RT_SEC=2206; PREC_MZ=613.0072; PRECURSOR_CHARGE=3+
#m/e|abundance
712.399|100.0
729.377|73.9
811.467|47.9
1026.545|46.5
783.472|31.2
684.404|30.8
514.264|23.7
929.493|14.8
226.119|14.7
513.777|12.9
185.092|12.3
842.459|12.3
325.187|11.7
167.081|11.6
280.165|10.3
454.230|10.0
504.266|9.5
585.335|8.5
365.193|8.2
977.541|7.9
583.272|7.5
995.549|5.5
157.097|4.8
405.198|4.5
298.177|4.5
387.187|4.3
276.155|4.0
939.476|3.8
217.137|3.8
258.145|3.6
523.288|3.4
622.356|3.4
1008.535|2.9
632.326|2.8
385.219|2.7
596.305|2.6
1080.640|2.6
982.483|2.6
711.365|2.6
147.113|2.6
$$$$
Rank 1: RVEEVVVPSLPQVEEK - very strong
Protein match: Alanine and glutamic acid rich protein (Q949L6); Protein's organism: Beta vulgaris
Annotated peaks: 712.399 b6, 729.377 y6, 811.467 b7, 1026.545 y9, 783.472 a7, 684.404 a6, 514.264 b4, 929.493 y8, 226.119 PQ internal, 513.777 y9^2, 185.092 PS internal, 842.459 y7, 325.187 PQV internal, 167.081 PS-H2O internal, 280.165 PSL-H2O internal, 454.230 PQVE internal, 504.266 y4, 365.193 y6^2, 977.541 b9-H2O, 583.272 PQVEE internal, 995.549 b9, 157.097 PS-CO internal, 405.198 y3, 298.177 PSL internal, 387.187 y3-H2O, 276.155 y2, 258.145 y2-H2O, 523.288 PSLPQ internal, 622.356 PSLPQV internal, 1008.535 y9-H2O, 632.326 y5, 385.219 b3, 596.305 b5-NH3, 711.365 y6-H2O, 147.113 y1

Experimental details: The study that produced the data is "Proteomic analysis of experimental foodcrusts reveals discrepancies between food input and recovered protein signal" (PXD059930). Salmon, beef fat and beetroot were mixed in 20% steps (21 mixtures), cooked repeatedly in ceramic vessels and the charred foodcrust was sampled after the 1st, 5th and 9th cooking and after 52 days of burial. Proteomics tested how well the recovered proteins reflect the food input. This deposit holds a few food reference runs and a foodcrust run. The protease used was trypsin. Fragmentation: HCD; instrument: Orbitrap Fusion.